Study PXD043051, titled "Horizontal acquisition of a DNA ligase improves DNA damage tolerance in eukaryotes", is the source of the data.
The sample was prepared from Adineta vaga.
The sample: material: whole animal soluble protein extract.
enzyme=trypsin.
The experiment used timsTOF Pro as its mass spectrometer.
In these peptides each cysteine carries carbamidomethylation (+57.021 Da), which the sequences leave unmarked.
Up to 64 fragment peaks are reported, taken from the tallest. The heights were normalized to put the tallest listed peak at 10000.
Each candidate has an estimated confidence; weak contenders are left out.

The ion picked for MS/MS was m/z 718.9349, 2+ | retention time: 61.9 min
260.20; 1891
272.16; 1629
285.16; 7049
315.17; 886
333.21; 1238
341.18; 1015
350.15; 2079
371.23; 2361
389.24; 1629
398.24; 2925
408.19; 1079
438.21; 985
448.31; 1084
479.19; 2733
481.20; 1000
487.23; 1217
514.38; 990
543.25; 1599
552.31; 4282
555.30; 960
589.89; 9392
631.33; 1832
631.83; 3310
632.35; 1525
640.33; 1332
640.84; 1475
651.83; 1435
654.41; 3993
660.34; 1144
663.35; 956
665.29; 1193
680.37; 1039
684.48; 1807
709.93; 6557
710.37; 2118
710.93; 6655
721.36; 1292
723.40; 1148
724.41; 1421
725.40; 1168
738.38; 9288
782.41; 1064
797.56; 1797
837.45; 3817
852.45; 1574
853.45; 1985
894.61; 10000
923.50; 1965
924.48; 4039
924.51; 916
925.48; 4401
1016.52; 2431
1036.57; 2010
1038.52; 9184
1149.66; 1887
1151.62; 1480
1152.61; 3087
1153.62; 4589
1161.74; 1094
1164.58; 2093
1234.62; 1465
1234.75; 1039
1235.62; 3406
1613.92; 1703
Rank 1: EEQRPLGLILLR (near certain)
Formula: C64H113N19O18 | Bonds covered: 8 of 11 | Precursor neutral mass: 1435.855 Da
Explained peaks: {"514.38": "y4", "543.25": "b4", "589.89": "y10^2", "654.41": "y11^2", "684.48": "y6", "709.93": "precursor-18^2", "797.56": "y7", "894.61": "y8", "923.50": "b8", "1036.57": "b9", "1149.66": "b10", "1161.74": "y10-17"}
Apparently also in the isolation window: VGQINSVWYELK/2 at m/z 718.38, with y2 260.20, b3 285.16, y3 389.24, b4 398.24, y4 552.31, y5 738.38, y6 837.45, y7 924.48, y8 1038.52, y9 1151.62